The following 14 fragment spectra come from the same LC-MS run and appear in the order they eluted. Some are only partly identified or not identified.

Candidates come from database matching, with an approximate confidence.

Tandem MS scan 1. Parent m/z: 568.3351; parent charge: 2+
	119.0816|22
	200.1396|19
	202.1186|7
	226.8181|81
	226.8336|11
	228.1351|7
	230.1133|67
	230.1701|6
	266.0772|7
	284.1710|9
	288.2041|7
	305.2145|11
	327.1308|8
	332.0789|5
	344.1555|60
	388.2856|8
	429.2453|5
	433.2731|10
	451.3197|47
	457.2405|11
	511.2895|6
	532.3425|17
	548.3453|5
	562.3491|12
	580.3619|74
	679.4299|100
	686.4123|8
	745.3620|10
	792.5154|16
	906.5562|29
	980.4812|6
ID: TQNIVEK(+304.21)
Confidence: 0.99
PTMs: a TMTpro tag on K7
Elemental formula: C43[13C]7H87N11[15N]2O16
Theoretical neutral mass: 1134.6569 Da
Protein: Beta sliding clamp (dnaN, Q6MRS0)
Protein's organism: Bdellovibrio bacteriovorus
Residues the ladder does not order: T1-Q2
Ions assigned:
200.1396  internal NI-CO
202.1186  a(2)
228.1351  internal NI
230.1133  b(2)
305.2145  intact tag
327.1308  b(3)-NH3
344.1555  b(3)
429.2453  a(4)
451.3197  y(1)
457.2405  b(4)
562.3491  y(2)-H2O
580.3619  y(2)
679.4299  y(3)
792.5154  y(4)
906.5562  y(5)

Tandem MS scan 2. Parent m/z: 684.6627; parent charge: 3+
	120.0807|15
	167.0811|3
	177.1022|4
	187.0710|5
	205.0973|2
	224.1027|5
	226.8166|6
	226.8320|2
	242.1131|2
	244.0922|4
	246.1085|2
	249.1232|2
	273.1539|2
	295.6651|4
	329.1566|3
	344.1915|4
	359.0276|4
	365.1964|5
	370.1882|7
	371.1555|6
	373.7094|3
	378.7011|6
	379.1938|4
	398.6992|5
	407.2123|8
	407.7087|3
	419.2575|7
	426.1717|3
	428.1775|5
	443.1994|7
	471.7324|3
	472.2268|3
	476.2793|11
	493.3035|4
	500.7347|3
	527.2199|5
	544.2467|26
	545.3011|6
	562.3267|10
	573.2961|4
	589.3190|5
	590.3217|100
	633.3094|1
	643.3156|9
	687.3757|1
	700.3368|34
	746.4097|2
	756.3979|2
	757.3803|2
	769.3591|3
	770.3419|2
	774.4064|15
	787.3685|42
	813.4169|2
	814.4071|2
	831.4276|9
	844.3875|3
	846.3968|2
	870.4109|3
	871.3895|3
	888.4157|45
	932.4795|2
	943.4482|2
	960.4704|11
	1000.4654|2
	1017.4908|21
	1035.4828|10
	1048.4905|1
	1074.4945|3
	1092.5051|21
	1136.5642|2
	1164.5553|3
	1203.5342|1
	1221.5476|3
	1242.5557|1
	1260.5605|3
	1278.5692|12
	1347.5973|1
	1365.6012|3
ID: (+304.21)-NGNPSGEGFTSGVTNN(-17.03)GR
Confidence: 0.35
Competing matches: (+304.21)-NGNPSGEGFTSGVTN(-17.03)NGR 0.35
Ions assigned for the first candidate:
120.0807  F immonium
177.1022  internal GF-CO
187.0710  internal GE
205.0973  internal GF
224.1027  internal PSG-H2O
242.1131  internal PSG
244.0922  internal GEG
246.1085  internal TSG
249.1232  internal FT
329.1566  y(3)
371.1555  internal PSGE
419.2575  b(1)
426.1717  y(4)-NH3
428.1775  internal PSGEG
443.1994  y(4)
476.2793  b(2)
527.2199  y(5)-NH3
544.2467  y(5)
562.3267  a(3)
573.2961  b(3)-NH3
590.3217  b(3)
643.3156  y(6)
687.3757  b(4)
700.3368  y(7)
746.4097  a(5)
756.3979  b(5)-H2O
757.3803  b(5)-NH3
769.3591  y(8)-H2O
770.3419  y(8)-NH3
774.4064  b(5)
787.3685  y(8)
813.4169  b(6)-H2O
814.4071  b(6)-NH3
831.4276  b(6)
870.4109  y(9)-H2O
871.3895  y(9)-NH3
888.4157  y(9)
932.4795  a(7)
943.4482  b(7)-NH3
960.4704  b(7)
1000.4654  b(8)-NH3
1017.4908  b(8)
1035.4828  y(10)
1074.4945  y(11)-H2O
1092.5051  y(11)
1136.5642  a(9)
1164.5553  b(9)
1203.5342  y(12)-H2O
1221.5476  y(12)
1260.5605  y(13)-H2O
1278.5692  y(13)
1347.5973  y(14)-H2O
1365.6012  y(14)

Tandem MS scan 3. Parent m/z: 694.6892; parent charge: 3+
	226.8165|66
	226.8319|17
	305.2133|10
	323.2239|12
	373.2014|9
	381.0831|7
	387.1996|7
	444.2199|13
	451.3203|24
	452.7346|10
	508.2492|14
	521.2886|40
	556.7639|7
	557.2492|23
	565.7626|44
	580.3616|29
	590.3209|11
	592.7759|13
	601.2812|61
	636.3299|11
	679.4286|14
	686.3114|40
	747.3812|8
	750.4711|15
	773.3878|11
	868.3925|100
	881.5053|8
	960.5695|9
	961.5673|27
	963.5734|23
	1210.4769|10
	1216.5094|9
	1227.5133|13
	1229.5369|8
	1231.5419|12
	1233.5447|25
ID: (+304.21)-W(+15.99)EHNQDAMAVEK(+304.21)
Confidence: 0.70
Ions assigned:
305.2133  intact tag
387.1996  b(3)^2+
444.2199  b(4)^2+
451.3203  y(1)
508.2492  b(5)^2+
557.2492  b(6)-NH3^2+
565.7626  b(6)^2+
580.3616  y(2)
601.2812  b(7)^2+
636.3299  b(2)
679.4286  y(3)
750.4711  y(4)
773.3878  b(3)
881.5053  y(5)

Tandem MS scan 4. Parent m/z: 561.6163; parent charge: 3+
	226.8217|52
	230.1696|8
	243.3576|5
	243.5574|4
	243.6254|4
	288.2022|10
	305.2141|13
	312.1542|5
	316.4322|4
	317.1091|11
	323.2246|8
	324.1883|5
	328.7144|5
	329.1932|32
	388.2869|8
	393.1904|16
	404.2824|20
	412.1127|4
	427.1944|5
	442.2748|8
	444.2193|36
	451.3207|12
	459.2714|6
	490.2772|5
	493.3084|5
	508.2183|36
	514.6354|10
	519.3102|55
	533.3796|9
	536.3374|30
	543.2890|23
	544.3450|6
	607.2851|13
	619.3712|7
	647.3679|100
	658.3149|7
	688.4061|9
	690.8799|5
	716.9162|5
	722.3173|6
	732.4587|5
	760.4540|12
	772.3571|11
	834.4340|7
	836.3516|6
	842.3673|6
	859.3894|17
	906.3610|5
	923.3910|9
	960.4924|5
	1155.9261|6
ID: (+304.21)-VDQLSNDVN(+0.98)AM(+15.99)R
Confidence: 0.99
PTMs: a TMTpro tag on the N-terminus, deamidation on N9 and oxidation on M11
Elemental formula: C62[13C]7H116N18[15N]2O26S
Theoretical neutral mass: 1681.8266 Da
Residues the ladder does not order: A10-R12
Ions assigned:
305.2141  intact tag
317.1091  internal SND
329.1932  y(3)-CH4SO
393.1904  y(3)
404.2824  b(1)
444.2193  y(4)-CH4SO
508.2183  y(4)
519.3102  b(2)
543.2890  y(5)-CH4SO
607.2851  y(5)
619.3712  a(3)
647.3679  b(3)
658.3149  y(6)-CH4SO
722.3173  y(6)
732.4587  a(4)
760.4540  b(4)
772.3571  y(7)-CH4SO
836.3516  y(7)
859.3894  y(8)-CH4SO
906.3610  y(8)-NH3
923.3910  y(8)

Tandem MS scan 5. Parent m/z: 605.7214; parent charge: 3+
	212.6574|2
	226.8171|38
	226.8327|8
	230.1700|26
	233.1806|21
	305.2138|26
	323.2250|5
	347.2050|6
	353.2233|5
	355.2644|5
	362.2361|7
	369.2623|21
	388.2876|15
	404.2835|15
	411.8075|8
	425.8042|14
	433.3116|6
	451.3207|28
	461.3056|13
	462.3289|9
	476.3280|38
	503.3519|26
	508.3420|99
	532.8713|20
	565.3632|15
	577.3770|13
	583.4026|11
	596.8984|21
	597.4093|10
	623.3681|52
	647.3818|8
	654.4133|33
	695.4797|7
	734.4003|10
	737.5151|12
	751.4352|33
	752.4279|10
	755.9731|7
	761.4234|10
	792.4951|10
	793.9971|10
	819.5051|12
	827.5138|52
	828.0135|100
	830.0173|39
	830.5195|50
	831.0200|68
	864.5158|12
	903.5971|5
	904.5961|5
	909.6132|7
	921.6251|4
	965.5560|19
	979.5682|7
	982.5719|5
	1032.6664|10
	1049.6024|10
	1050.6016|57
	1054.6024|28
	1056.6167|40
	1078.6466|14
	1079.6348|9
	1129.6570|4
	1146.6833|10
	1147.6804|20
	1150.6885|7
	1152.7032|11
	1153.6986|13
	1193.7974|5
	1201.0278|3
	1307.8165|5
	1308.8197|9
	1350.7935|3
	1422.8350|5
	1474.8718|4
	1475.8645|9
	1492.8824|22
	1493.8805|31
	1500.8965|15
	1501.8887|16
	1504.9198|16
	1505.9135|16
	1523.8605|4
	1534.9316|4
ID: (+304.21)-K(+304.21)ITLQN(+0.98)GK(+304.21)
Confidence: 0.99
PTMs: a TMTpro tag on the N-terminus, a TMTpro tag on K1, deamidation on N6 and a TMTpro tag on K8
Elemental formula: C63[13C]21H146N14[15N]6O22
Theoretical neutral mass: 1814.1447 Da
Residues the ladder does not order: none
Ions assigned:
305.2138  intact tag
369.2623  b(1)^2+
425.8042  b(2)^2+
433.3116  y(1)-H2O
451.3207  y(1)
476.3280  b(3)^2+
508.3420  y(2)
532.8713  b(4)^2+
596.8984  b(5)^2+
623.3681  y(3)
654.4133  b(6)^2+
734.4003  y(4)-NH3
737.5151  b(1)
751.4352  y(4)
864.5158  y(5)
965.5560  y(6)
1078.6466  y(7)
1307.8165  b(6)

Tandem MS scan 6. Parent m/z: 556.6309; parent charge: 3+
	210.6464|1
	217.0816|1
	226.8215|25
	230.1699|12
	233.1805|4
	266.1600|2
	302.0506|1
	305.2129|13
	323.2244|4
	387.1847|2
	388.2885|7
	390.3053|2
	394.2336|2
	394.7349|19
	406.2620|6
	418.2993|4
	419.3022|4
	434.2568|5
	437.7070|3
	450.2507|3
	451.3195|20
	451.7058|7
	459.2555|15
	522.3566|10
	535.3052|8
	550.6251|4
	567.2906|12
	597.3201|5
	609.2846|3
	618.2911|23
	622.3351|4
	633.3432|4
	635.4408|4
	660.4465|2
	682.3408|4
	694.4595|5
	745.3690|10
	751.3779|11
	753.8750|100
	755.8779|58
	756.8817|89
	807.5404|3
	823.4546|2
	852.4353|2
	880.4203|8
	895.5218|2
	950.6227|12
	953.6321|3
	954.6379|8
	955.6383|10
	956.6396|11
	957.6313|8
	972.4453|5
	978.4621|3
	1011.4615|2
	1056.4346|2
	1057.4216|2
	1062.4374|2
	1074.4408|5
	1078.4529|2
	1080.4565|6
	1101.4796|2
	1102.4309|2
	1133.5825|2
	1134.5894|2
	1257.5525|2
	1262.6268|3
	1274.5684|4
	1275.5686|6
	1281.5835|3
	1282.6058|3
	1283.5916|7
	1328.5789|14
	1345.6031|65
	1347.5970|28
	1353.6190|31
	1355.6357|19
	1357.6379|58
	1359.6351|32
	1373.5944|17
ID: unassigned

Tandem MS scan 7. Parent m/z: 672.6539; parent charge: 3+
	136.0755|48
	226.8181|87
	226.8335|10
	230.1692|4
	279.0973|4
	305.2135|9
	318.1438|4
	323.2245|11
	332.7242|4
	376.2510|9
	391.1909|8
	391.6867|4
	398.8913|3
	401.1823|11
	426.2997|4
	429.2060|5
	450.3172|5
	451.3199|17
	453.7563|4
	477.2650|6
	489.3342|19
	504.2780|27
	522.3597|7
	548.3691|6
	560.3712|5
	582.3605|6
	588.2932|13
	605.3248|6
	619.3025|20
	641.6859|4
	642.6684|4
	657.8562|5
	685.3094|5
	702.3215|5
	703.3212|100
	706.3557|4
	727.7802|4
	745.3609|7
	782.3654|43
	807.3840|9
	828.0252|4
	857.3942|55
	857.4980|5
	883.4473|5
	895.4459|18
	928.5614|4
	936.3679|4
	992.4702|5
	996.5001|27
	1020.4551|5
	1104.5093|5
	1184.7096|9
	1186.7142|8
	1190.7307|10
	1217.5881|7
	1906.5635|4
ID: (+304.21)-DGE(-18.01)DPGYTLYDLSER
Confidence: 0.75
Competing matches: (+304.21)-D(-18.01)GEDPGYTLYDLSER 0.10
Ions assigned for the first candidate:
136.0755  Y immonium
279.0973  internal YD
305.2135  intact tag
318.1438  internal PGY
391.1909  y(3)
391.6867  y(6)^2+
477.2650  b(2)
504.2780  y(4)
588.2932  b(3)
619.3025  y(5)
685.3094  b(4)-H2O
703.3212  b(4)
782.3654  y(6)
857.3942  b(6)
895.4459  y(7)
996.5001  y(8)
1020.4551  b(7)

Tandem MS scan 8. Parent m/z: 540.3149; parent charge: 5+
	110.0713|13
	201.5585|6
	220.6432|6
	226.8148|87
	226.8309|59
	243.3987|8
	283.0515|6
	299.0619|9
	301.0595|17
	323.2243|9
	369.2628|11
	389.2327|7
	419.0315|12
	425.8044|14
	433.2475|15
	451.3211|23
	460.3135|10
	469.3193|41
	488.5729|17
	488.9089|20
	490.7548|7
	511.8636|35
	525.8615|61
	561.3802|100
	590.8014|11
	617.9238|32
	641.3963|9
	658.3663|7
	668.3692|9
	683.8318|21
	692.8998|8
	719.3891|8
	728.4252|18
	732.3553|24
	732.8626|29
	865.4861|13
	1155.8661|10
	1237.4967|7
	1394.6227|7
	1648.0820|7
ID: (+304.21)-K(+304.21)ISLALPGEAEDHSW(+3.99)K(+304.21)
Confidence: 0.90
PTMs: a TMTpro tag on the N-terminus, a TMTpro tag on K1, oxidation to kynurenine on W15 and a TMTpro tag on K16
Elemental formula: C103[13C]21H200N24[15N]6O35
Theoretical neutral mass: 2696.5319 Da
Protein: 30S ribosomal protein S1 (B9G79_12765, A0A1Z3NA98)
Protein's organism: Bdellovibrio bacteriovorus
Residues the ladder does not order: G8-E9, A10-E11
Ions assigned:
110.0713  H immonium
369.2628  b(1)^2+
425.8044  b(2)^2+
433.2475  y(4)^2+
451.3211  y(1)
460.3135  b(3)-H2O^2+
469.3193  b(3)^2+
488.5729  y(10)^3+
488.9089  y(10)^3+ iso1
490.7548  y(5)^2+
525.8615  b(4)^2+
561.3802  b(5)^2+
590.8014  y(7)^2+
617.9238  b(6)^2+
641.3963  y(2)
683.8318  y(9)^2+
728.4252  y(3)
732.3553  y(10)^2+
732.8626  y(10)^2+ iso1
865.4861  y(4)

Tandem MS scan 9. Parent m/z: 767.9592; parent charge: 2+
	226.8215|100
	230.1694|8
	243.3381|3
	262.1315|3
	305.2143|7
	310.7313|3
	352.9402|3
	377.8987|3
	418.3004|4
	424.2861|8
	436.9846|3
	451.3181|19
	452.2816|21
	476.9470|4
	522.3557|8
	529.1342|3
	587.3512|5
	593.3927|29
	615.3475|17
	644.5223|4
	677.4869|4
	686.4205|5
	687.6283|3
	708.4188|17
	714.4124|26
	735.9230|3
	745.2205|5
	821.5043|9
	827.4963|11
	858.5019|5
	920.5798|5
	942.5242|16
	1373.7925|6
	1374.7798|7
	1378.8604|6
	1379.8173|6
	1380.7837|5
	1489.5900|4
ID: (+304.21)-FYVIN(+0.98)AAK(+304.21)
Confidence: 0.99
PTMs: a TMTpro tag on the N-terminus, deamidation on N5 and a TMTpro tag on K8
Elemental formula: C61[13C]14H117N11[15N]4O18
Theoretical neutral mass: 1533.9052 Da
Residues the ladder does not order: none
Ions assigned:
305.2143  intact tag
424.2861  a(1)
451.3181  y(1)
452.2816  b(1)
522.3557  y(2)
587.3512  a(2)
593.3927  y(3)
615.3475  b(2)
686.4205  a(3)
708.4188  y(4)
714.4124  b(3)
821.5043  y(5)
827.4963  b(4)
920.5798  y(6)
942.5242  b(5)

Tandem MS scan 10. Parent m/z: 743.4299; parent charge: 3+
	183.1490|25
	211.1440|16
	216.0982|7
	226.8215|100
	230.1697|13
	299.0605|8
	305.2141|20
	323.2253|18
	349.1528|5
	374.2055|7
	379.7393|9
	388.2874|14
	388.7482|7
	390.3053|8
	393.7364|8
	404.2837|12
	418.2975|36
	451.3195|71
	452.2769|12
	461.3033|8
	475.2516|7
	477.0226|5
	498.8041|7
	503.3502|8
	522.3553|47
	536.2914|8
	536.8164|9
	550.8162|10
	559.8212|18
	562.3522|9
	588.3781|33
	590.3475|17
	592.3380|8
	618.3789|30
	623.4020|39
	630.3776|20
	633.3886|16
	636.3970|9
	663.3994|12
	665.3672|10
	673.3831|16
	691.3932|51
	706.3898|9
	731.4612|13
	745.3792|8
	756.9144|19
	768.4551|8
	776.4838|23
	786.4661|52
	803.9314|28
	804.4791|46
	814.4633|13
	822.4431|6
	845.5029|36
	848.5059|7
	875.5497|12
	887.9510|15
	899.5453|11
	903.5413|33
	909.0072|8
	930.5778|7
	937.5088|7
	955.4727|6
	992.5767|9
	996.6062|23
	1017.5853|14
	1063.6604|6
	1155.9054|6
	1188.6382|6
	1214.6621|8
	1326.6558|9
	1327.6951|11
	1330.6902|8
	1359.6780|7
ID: (+304.21)-S(+27.99)GLTIVNTNPLYTAK(+304.21)
Confidence: 0.65
Competing matches: (+304.21)-SGLT(+27.99)IVNTNPLYTAK(+304.21) 0.20
Protein: Long-chain-fatty-acid--CoA ligase (fadD, Q6MM42)
Protein's organism: Bdellovibrio bacteriovorus
Ions assigned for the first candidate:
305.2141  intact tag
374.2055  internal PLY
393.7364  y(4)^2+
451.3195  y(1)
475.2516  internal PLYT
498.8041  y(6)^2+
522.3553  y(2)
562.3522  a(3)
590.3475  b(3)
623.4020  y(3)
663.3994  a(4)
673.3831  b(4)-H2O
691.3932  b(4)
768.4551  y(4)-H2O
776.4838  a(5)
786.4661  y(4)
804.4791  b(5)
875.5497  a(6)
899.5453  y(5)
903.5413  b(6)
996.6062  y(6)
1017.5853  b(7)
1214.6621  b(9)-H2O

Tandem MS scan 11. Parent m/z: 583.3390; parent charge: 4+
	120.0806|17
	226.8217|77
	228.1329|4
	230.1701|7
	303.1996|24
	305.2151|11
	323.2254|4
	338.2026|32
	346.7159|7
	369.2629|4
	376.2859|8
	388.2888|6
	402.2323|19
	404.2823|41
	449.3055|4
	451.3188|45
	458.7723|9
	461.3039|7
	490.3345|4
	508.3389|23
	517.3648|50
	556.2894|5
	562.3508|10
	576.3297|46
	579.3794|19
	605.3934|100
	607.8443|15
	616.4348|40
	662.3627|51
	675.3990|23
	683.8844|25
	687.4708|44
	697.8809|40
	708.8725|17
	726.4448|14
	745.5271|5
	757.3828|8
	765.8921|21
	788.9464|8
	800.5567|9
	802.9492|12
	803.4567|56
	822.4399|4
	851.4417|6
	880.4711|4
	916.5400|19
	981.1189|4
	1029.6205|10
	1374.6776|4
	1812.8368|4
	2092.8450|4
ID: not identified

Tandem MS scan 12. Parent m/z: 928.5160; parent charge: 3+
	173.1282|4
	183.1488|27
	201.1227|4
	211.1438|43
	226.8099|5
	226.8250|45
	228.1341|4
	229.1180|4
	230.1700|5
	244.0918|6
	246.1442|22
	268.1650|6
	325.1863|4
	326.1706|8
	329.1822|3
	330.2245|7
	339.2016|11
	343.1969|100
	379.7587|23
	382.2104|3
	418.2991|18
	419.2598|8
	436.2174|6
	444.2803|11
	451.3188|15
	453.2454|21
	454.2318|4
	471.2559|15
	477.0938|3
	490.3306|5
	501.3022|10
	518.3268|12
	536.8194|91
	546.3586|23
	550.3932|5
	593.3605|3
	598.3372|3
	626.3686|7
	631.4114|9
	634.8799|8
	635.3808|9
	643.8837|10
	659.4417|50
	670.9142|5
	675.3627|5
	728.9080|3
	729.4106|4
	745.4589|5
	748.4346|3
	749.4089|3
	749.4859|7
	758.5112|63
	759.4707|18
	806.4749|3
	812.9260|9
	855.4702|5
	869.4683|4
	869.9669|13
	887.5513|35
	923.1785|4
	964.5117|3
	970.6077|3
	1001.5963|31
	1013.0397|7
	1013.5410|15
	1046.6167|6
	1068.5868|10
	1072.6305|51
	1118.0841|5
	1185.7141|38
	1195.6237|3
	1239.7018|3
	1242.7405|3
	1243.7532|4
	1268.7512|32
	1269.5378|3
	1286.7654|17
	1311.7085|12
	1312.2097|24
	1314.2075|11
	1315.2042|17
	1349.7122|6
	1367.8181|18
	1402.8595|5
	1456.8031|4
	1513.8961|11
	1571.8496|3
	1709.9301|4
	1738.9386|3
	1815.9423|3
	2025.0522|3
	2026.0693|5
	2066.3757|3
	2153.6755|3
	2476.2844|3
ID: (+304.21)-NVLQPIGWDAFGLPAEGAAVK(+304.21), carrying a sodium ion in place of a proton (+21.982 Da) at an undetermined site
Confidence: 0.40
Ions assigned:
419.2598  b(1)
451.3188  y(1)
490.3306  a(2)
501.3022  b(2)-NH3
518.3268  b(2)
550.3932  y(2)
631.4114  b(3)
749.4859  y(5)
759.4707  b(4)
964.5117  y(16)^2+
1013.0397  y(17)^2+
1013.5410  y(17)^2+ iso1
1046.6167  y(8)
1349.7122  b(9)
1571.8496  y(13)
2025.0522  y(17)
2026.0693  y(17) iso1

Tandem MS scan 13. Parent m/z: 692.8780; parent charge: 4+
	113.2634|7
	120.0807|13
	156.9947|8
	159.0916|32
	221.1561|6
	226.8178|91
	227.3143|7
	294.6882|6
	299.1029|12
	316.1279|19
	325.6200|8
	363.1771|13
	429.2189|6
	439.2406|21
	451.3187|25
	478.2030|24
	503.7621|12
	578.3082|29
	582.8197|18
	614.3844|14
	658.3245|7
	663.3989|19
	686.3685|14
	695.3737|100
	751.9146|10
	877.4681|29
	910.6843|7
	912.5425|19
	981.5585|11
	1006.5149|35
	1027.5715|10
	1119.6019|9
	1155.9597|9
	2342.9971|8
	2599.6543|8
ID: (+304.21)-ESGIWELFIPGAHN(+0.98)GQLYK(+304.21)
Confidence: 0.98
PTMs: a TMTpro tag on the N-terminus, deamidation on N14 and a TMTpro tag on K19
Elemental formula: C117[13C]14H196N26[15N]4O35
Theoretical neutral mass: 2767.4830 Da
Residues the ladder does not order: E1-G3, I4-W5, P10-A12, G15-L17
Ions assigned:
120.0807  F immonium
159.0916  W immonium
316.1279  internal WE
363.1771  internal PGAH
451.3187  y(1)
478.2030  internal PGAHN(+0.98)
578.3082  b(3)
582.8197  y(7)^2+
614.3844  y(2)
695.3737  y(10)^2+
751.9146  y(11)^2+
877.4681  b(5)
912.5425  y(5)
1006.5149  b(6)
1027.5715  y(6)
1119.6019  b(7)

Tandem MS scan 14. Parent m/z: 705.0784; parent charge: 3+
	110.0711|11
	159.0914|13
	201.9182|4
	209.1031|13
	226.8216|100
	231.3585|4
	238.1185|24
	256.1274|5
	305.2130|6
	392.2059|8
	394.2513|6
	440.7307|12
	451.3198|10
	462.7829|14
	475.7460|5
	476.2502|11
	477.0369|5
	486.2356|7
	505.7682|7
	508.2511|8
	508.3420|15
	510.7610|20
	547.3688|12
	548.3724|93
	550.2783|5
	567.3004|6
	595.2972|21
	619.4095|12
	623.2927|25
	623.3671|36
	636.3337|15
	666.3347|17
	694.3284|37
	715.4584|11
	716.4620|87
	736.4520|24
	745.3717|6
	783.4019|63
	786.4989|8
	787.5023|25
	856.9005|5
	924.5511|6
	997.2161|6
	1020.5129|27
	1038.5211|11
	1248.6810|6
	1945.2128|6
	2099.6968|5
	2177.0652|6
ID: (+304.21)-MAEFPASLLILN(+0.98)GK(+304.21)
Confidence: 0.75
Ions assigned:
238.1185  internal PAS-H2O
256.1274  internal PAS
305.2130  intact tag
451.3198  y(1)
508.3420  y(2)
623.3671  y(3)
636.3337  b(3)
736.4520  y(4)
783.4019  b(4)
1020.5129  b(7)-H2O
1038.5211  b(7)

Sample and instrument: The sample was digested using trypsin. The experiment used Orbitrap Fusion Lumos as its mass spectrometer.